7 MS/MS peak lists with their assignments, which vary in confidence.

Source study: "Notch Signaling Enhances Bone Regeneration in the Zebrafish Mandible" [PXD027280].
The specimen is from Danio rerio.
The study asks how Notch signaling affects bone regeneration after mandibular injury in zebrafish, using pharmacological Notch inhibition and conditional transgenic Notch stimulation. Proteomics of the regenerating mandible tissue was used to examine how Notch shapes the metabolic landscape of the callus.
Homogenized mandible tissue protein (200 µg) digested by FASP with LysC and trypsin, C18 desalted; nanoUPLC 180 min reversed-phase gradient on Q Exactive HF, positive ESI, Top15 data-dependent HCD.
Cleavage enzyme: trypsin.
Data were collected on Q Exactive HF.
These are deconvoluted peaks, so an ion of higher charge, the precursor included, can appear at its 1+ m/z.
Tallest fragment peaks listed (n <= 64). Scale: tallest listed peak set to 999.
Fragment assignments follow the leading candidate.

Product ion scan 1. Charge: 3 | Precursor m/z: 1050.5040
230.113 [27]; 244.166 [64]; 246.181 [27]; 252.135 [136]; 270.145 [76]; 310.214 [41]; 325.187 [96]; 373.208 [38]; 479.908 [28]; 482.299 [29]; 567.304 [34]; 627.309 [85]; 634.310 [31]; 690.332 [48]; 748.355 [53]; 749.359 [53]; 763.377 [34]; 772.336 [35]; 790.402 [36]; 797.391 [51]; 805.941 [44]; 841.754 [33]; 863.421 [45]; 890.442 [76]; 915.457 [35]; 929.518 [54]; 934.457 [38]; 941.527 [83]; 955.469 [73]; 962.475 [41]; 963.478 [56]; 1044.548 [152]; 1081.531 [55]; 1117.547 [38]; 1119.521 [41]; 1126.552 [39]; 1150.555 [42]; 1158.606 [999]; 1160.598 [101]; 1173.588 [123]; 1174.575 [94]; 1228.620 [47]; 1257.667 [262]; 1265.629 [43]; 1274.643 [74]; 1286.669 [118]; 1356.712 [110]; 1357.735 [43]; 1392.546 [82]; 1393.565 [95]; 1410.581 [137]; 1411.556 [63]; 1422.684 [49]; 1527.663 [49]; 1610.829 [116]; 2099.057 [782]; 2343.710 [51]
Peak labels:
748.36  y6
962.48  y8 +TI
1158.61  y10 +PV
1257.67  y11 +V
1356.71  y12 +V
772.34  b6
1410.58  b11
1392.55  b11-H2O
1393.57  b11-NH3
1422.68  b25-NH3^2
252.14  int. PAT-H2O
270.15  int. PAT
482.30  int. PATLV
749.36  y6 iso1
963.48  y8 iso1
Sequences that fit:
- LNDHYELC[Carbamidomethyl]DSYPATLVVPVTITDDELR at M+1: 0.65
- LN[Deamidated]DHYELC[Carbamidomethyl]DSYPATLVVPVTITDDELR: 0.25
From protein: Phosphatidylinositol-3,5-bisphosphate 3-phosphatase MTMR2 (mtmr2, A0JMK5) | Protein's organism: Danio rerio

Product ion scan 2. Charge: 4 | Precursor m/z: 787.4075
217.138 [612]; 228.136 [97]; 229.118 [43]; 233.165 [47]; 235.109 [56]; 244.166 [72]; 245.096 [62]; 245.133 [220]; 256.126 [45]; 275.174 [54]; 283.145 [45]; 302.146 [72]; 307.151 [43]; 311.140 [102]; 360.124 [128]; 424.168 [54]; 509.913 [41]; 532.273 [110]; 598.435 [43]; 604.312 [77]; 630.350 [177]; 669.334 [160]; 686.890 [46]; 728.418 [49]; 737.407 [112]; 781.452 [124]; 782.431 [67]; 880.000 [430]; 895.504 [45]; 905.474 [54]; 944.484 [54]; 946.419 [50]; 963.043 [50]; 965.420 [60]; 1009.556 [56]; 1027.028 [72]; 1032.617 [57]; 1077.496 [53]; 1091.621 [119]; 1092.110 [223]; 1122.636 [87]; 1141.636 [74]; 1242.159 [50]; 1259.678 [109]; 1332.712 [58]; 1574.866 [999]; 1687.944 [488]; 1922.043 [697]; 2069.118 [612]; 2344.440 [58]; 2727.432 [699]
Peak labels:
275.17  y3 +GAK
532.27  y5 +QE
669.33  y6 +H
895.50  y8 +LL
1122.64  y10 +NL
1259.68  y11 +H
630.35  y11^2
686.89  y12^2 +L
737.41  y13^2 +T
1574.87  y14 +T
1687.94  y15 +I
880.00  y16^2 +A
1922.04  y17 +Y
2069.12  y18 +F
1091.62  y19^2 +L
1242.16  y22^2 +DSV
2727.43  y24 +PM[Oxidation]
245.13  b2 +ML
1077.50  b10
728.42  y13-H2O^2
946.42  b9-H2O
217.14  a2
228.14  int. NL
235.11  int. YA
245.10  int. PM[Oxidation]
283.15  int. FY-CO
311.14  int. FY
360.12  int. PM[Oxidation]D
Sequences that fit:
- MLSSPM[Oxidation]DSVLFYAITTLHNLLLHQEGAK at M+1: 0.70
- MLSSP[Oxidation]MDSVLFYAITTLHNLLLHQEGAK at M+1: 0.30
From protein: Junction plakoglobin a (jupa, Q9PVF7) | Protein's organism: Danio rerio

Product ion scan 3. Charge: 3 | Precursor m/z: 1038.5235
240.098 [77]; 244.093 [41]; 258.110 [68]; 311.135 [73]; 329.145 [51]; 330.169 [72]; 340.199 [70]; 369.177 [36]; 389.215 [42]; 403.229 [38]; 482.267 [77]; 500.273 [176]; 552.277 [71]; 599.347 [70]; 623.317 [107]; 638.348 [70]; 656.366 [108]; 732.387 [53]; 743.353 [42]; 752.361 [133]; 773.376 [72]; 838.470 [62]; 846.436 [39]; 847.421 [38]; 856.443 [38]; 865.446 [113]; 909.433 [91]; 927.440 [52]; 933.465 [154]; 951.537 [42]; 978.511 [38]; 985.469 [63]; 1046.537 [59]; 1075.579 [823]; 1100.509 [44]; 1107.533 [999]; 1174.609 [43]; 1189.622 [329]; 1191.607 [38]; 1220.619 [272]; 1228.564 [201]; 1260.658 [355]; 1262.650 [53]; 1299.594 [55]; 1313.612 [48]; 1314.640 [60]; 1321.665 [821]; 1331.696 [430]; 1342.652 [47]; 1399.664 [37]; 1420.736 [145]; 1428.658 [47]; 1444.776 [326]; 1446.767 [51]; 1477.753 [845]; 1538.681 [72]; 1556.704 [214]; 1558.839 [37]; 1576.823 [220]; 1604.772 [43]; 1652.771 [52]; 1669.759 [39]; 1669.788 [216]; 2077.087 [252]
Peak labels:
389.22  y4
552.28  y5 +Y
623.32  y6 +A
752.36  y7 +E
865.45  y8 +L
978.51  y9 +L
1075.58  y10 +P
1189.62  y11 +N
1260.66  y12 +A
1331.70  y13 +A
1444.78  y14 +I
258.11  b2 +EQ
329.15  b3 +A
927.44  b8
1313.61  b12
1428.66  b13 +D
1556.70  b14 +Q
1669.79  b15 +I
847.42  y8-H2O
240.10  b2-H2O
311.14  b3-H2O
909.43  b8-H2O
1538.68  b14-H2O
1652.77  b15-NH3
244.09  int. DQ
330.17  int. SLE
340.20  int. PGK[Carbamidomethyl]
Sequences that fit:
- EQAPGK[Carbamidomethyl]MQGSLEDQIIAANPLLEAYGNAK: 0.50
- EQAPGKM[Carbamidomethyl]QGSLEDQIIAANPLLEAYGNAK: 0.20

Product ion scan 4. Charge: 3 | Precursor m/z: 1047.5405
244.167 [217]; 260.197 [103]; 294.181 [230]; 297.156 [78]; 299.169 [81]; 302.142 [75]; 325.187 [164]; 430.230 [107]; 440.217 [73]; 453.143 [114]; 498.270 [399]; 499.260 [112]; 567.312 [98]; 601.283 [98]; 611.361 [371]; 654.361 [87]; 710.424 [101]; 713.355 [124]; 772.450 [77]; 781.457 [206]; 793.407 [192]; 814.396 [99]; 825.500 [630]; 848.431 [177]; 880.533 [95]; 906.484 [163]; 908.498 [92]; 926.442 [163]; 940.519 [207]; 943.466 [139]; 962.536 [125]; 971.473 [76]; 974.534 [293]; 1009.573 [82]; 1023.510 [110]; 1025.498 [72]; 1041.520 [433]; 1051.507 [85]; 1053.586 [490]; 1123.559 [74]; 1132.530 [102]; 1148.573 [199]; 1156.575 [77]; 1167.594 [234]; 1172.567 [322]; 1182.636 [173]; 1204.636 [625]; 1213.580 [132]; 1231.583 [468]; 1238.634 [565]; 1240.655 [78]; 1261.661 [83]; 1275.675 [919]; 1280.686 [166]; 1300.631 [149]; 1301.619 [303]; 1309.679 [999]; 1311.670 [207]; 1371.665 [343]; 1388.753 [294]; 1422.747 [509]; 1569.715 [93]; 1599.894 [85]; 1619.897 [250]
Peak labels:
294.18  y2 +FK
498.27  y4 +GF
611.36  y5 +I
710.42  y6 +V
781.46  y7 +A
880.53  y8 +V
1009.57  y9 +E
1238.63  y11 +DN
1309.68  y12 +A
1422.75  y13 +I
1156.58  y21^2
1213.58  y22^2 +N
499.26  b6
1041.52  b11
1311.67  y24-H2O^2
1023.51  b11-H2O
297.16  int. GPAA
430.23  int. TTLN
Sequences that fit:
- TGPAATTLNDVM[Oxidation]QAESIIADNEVAVIGFFK at M+2: 0.90
Bonds covered: 14 of 29 | From protein: Protein disulfide-isomerase (p4hb, A0A0R4IPV5) | Protein's organism: Danio rerio

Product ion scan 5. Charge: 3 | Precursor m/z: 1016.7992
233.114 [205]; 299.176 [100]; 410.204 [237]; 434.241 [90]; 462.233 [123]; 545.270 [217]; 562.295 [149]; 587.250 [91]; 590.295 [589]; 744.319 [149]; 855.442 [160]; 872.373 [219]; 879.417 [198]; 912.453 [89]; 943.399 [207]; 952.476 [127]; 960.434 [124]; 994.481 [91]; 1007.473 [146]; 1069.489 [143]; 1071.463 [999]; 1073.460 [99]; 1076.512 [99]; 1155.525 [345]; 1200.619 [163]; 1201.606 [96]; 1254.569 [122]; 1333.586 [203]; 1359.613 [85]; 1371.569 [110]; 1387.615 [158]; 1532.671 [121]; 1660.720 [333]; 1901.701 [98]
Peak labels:
233.11  y2 +VD
1387.62  y13
462.23  b4
590.30  b6 +GA
855.44  b9 +PPA
912.45  b10 +G
1333.59  b14
1532.67  b16 +QA
434.24  a4
562.30  a6
Sequences that fit:
- LYQGGAPPAGGC[Carbamidomethyl]GFQAQPESSQGPTIEEVD at M+1: 0.90
Bonds covered: 8 of 29 | From protein: Heat shock cognate 71 kDa protein (hspa1b, A0A8M1NE33) | Protein's organism: Danio rerio

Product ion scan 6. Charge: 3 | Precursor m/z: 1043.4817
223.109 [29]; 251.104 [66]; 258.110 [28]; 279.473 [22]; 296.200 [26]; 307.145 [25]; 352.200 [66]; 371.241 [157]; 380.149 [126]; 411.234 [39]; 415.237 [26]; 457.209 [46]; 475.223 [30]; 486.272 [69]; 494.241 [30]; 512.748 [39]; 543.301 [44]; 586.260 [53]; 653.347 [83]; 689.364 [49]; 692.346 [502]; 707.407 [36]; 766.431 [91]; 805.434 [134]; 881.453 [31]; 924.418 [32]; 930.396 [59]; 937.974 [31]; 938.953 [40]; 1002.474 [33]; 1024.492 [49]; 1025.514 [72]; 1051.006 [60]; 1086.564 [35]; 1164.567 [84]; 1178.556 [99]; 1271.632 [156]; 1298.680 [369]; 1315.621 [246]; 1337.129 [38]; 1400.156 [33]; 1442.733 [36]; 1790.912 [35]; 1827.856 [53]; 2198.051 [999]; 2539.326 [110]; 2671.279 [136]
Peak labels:
371.24  y3 +PVR
486.27  y4 +D
1178.56  y10
937.97  y16^2
1002.47  y17^2 +E
1051.01  y18^2 +P
2198.05  y19 +P
2671.28  y23
1400.16  y24^2 +Q
457.21  b4
586.26  b5 +E
930.40  b8 +SQE
Sequences that fit:
- AEQQESQEPPENRPESLPEGFFDDPVR at M+1: 0.90
Bonds covered: 10 of 26

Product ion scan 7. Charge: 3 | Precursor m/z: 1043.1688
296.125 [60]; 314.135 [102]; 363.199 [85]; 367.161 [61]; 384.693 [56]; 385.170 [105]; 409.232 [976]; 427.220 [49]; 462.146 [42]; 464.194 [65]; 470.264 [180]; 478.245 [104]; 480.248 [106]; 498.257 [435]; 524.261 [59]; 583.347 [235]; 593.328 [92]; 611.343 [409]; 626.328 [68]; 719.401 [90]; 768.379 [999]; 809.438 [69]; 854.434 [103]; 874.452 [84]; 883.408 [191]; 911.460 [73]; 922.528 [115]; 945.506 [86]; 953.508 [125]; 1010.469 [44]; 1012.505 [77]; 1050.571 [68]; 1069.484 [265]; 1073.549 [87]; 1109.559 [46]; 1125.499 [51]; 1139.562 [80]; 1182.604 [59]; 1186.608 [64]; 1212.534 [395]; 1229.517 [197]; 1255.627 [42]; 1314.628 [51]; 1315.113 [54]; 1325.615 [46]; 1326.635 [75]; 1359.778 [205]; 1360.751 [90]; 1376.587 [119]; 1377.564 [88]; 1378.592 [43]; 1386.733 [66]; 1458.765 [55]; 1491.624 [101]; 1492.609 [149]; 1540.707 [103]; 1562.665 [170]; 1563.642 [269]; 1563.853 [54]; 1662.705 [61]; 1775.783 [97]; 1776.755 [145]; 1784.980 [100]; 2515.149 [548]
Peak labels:
409.23  y3 +PHR
524.26  y4 +D
768.38  y6 +PF
384.69  y6^2
883.41  y7 +D
1069.48  y8 +W
1229.52  y9 +C[Carbamidomethyl]
1376.59  y10 +F
1491.62  y11 +D
1562.67  y12 +A
1775.78  y14 +NV
2515.15  y21
1314.63  y22^2 +L
427.22  b4
498.26  b5 +A
611.34  b6 +L
809.44  b8 +PT
922.53  b9 +I
1050.57  b10 +Q
1563.85  b15
480.25  b5-H2O
593.33  b6-H2O
470.26  a5
583.35  a6
296.13  int. PDT-H2O
314.14  int. PDT
385.17  int. PDTA
462.15  int. C[Carbamidomethyl]WD
Sequences that fit:
- LPDTALPTIQNSVNVADFC[Carbamidomethyl]WDPFDPHR at M+2: 0.98
Bonds covered: 16 of 26 | From protein: Coronin-7 isoform X1 (coro7, A0AC58IY37) | Protein's organism: Danio rerio